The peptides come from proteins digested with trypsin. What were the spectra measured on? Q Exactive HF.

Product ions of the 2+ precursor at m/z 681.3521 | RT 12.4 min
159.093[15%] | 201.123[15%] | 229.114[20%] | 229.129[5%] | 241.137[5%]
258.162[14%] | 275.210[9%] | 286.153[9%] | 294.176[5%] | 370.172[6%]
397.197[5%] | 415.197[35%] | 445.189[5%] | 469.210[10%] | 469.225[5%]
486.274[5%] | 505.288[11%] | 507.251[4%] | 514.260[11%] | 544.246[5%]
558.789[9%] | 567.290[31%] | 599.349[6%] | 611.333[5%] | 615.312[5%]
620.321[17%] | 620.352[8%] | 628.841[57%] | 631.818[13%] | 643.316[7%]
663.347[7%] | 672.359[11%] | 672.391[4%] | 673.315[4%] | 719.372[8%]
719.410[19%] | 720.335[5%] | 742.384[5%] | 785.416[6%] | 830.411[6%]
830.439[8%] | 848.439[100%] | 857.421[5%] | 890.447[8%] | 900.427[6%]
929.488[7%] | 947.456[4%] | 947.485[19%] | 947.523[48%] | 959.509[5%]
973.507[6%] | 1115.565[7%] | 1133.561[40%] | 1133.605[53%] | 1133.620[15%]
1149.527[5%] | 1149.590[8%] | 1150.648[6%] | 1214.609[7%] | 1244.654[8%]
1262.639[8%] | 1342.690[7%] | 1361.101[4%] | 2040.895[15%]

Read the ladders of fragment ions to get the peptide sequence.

Taking the precursor at m/z 681.3521 with its charge of 2+, we get a neutral mass of 1360.690 Da.

y series, C-terminal residue first, counted from water plus a proton (19.018):
y2 275.210: +256.192 = a mass that would fit K + K
y4 505.288: +230.078 = possibly E + T
y5 620.321: +115.033 = D
y7 848.439: +228.118 = possibly D + L/I, or E + V
y8 947.523: +99.084 = V
y9 1133.605: +186.082 = W
y10 1262.639: +129.034 = E
Delta mass, final y ion to intact peptide (MH+): 99.06 = V

From the N-terminus, the b series, with one proton (1.007) as its origin:
b2 229.114: +228.107 = possibly D + L/I, or E + V, or M + P
b3 415.197: +186.083 = W
b4 514.260: +99.063 = V
b5 643.316: +129.056 = E
b6 742.384: +99.068 = V
b7 857.421: +115.037 = D

Together the steps give VEWVEVD{230.078}{256.192}, with each open stretch written as its mass.

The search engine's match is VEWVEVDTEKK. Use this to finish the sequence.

230.078: TE, 230.090 by calculation
256.192: KK, 256.190 by calculation
Whole peptide: calculated 1360.687 Da, measured 1360.690.

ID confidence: 99%
Ion assignments:
- 275.21: y(2)+ +KK
- 505.29: y(4)+ +TE
- 620.32: y(5)+ +D
- 848.44: y(7)+ +EV
- 947.52: y(8)+ +V
- 1133.61: y(9)+ +W
- 567.29: y(9)++
- 1262.64: y(10)+ +E
- 631.82: y(10)++
- 229.11: b(2)+ +VE
- 415.20: b(3)+ +W
- 514.26: b(4)+ +V
- 643.32: b(5)+ +E
- 742.38: b(6)+ +V
- 857.42: b(7)+ +D
- 830.44: y(7)-H2O+
- 929.49: y(8)-H2O+
- 1115.57: y(9)-H2O+
- 558.79: y(9)-NH3++
- 201.12: a(2)+
- 486.27: a(4)+
- 615.31: a(5)+
- 672.36: prec-H2O++
- 258.16: WV-CO internal
- 286.15: WV internal
- 159.09: imm. W